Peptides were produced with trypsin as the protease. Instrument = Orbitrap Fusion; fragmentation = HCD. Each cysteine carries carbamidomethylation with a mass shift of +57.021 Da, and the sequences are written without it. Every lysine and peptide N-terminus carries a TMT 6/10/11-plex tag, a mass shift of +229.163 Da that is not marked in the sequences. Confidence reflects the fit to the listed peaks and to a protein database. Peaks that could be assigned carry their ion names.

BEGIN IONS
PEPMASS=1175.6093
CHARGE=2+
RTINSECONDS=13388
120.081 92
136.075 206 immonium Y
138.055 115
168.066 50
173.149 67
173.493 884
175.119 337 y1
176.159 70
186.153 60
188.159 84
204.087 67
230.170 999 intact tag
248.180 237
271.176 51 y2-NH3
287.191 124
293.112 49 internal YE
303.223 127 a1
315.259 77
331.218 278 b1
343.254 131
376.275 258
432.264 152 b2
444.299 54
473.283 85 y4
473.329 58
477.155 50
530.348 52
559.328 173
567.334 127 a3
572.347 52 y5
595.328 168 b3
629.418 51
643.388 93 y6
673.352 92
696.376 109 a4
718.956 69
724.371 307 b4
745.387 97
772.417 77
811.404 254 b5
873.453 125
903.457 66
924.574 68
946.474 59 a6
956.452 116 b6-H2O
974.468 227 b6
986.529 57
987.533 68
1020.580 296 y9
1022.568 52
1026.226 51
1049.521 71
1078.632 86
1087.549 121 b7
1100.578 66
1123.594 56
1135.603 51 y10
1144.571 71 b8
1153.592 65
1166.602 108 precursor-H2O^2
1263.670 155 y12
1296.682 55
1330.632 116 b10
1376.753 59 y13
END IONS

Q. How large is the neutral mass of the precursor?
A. The value is 2349.204 Da, the product of (m/z − 1.00728) and 2.

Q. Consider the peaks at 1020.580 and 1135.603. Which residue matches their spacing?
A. The gap amounts to 115.023; the matching residue is aspartate (D) at residue mass 115.027.

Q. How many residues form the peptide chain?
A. Peptide length = 19 residues.

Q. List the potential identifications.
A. TTYESYLGADYITAVANLR
Confidence in the match: secure, 99%
Next best: nothing close

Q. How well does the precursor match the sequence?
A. The calculated m/z equals 1175.6100; accordingly, the error equals -0.6 ppm.